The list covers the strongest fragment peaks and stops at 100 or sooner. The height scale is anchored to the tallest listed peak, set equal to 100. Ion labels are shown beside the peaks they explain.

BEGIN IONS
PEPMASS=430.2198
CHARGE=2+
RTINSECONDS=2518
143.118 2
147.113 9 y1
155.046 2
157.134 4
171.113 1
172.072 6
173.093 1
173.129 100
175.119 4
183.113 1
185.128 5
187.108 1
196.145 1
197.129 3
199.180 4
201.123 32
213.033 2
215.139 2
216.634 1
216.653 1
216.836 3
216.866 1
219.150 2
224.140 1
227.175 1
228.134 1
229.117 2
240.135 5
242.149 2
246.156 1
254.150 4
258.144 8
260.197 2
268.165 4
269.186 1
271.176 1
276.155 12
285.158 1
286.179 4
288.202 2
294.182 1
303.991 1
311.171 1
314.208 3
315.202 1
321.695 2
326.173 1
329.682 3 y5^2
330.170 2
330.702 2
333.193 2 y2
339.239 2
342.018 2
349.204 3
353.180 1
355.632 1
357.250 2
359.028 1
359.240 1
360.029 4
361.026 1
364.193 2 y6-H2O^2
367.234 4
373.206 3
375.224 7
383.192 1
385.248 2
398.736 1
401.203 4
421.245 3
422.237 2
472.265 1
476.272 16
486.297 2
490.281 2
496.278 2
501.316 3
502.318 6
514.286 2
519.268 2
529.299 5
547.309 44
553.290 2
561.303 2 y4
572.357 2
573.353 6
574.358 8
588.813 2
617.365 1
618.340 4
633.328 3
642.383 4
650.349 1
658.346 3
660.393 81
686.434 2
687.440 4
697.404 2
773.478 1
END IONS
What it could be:
#1 GGSPDLWK (prob. 0.90)
PTMs: none | Formula: C39H58N10O12 | Monoisotopic mass: 858.4236 Da | Bond coverage: 4 of 7 | Neutral mass: 858.425 Da | Residues the ladder does not order: G1-S3, D5-L6

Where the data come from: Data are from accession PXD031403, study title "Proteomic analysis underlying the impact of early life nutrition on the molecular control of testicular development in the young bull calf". The specimen is from Bos taurus. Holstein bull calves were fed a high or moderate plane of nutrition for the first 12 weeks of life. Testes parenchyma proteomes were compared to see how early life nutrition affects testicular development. The sample: material: testes parenchyma. Digest: trypsin. Fragment spectra were generated by HCD and measured on Q Exactive.